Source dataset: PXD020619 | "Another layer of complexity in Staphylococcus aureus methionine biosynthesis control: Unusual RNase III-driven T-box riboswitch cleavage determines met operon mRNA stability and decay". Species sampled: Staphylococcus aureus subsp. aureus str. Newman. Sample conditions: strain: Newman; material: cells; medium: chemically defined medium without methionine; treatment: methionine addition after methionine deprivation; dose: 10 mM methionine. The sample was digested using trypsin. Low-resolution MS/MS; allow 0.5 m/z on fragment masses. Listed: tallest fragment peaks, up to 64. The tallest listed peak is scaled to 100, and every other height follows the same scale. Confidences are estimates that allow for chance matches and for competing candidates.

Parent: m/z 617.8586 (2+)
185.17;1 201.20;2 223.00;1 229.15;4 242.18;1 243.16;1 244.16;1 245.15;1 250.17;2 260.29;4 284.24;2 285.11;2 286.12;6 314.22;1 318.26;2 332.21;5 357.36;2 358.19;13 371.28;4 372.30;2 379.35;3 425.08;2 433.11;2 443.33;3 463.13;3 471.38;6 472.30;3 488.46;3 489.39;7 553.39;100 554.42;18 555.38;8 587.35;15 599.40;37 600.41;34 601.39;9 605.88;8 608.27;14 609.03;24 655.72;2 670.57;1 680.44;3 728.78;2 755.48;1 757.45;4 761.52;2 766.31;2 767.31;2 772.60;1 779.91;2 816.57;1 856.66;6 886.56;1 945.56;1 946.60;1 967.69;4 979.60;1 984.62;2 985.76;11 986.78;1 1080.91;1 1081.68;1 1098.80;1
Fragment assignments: b2 = 250.17 | b3 = 379.35 | y4 = 555.38 | p-H2O++ = 609.03 | b6 = 680.44 | y6 = 757.45 | b7 = 816.57 | y7 = 856.66 | y8-H2O = 967.69 | b8 = 979.60 | y8 = 985.76 | y8 13C = 986.78
First choice: LK[+8.0142]EVSDK[+8.0142]YTK[+8.0142] [highly likely]
Formula: C36[13C]18H91N7[15N]6O18; Monoisotopic mass: 1233.7031 Da; Intensity explained: 17%; Bond coverage: 6 of 9; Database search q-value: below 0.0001; Protein match: Uncharacterized protein (NWMN_0958, A0A0H3KFP6); Taxon: Staphylococcus aureus; Observed mass: 1233.703 Da